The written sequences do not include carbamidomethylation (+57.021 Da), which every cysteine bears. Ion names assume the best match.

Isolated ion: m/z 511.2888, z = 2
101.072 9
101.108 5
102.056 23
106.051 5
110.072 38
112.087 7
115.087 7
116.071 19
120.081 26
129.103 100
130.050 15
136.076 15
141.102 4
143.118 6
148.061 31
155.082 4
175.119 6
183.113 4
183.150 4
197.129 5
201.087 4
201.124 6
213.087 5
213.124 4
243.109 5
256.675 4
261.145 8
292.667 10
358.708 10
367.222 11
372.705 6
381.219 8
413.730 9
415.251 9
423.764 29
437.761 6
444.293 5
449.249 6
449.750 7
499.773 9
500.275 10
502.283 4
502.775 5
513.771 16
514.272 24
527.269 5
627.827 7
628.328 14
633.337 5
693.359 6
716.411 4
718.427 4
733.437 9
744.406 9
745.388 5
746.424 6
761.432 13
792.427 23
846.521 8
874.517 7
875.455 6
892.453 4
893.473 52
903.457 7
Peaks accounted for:
- 101.108: a1
- 102.056: Imm-E
- 112.087: Imm-R-NH3
- 120.081: Imm-F
- 130.050: y1-H2O
- 148.061: y1
- 213.124: b2-NH3
- 261.145: y2
- 372.705: b6-NH3++
- 381.219: b6++
- 437.761: b7++
- 502.283: precursor-H2O++
- 502.775: precursor-NH3++
- 693.359: y5
- 733.437: a6
- 744.406: b6-NH3
- 761.432: b6
- 792.427: y6
- 846.521: a7
- 874.517: b7
- 875.455: y7-H2O
- 893.473: y7
Ranking: {"KTVREFLE": "99%"}
Mods: none | Formula: C46H76N12O14 | Calculated monoisotopic mass: 1020.5604 Da | Precursor mass error: +2.6 ppm | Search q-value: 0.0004 | Measured neutral mass: 1020.563 Da | Order not fixed by the main ion series: R4-F6

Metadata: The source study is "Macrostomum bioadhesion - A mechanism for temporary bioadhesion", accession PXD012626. The sample was taken from Macrostomum lignano. Enzymatic digestion was performed using Lys-N. Mass spectrometer: Q Exactive. Fragmentation method: HCD.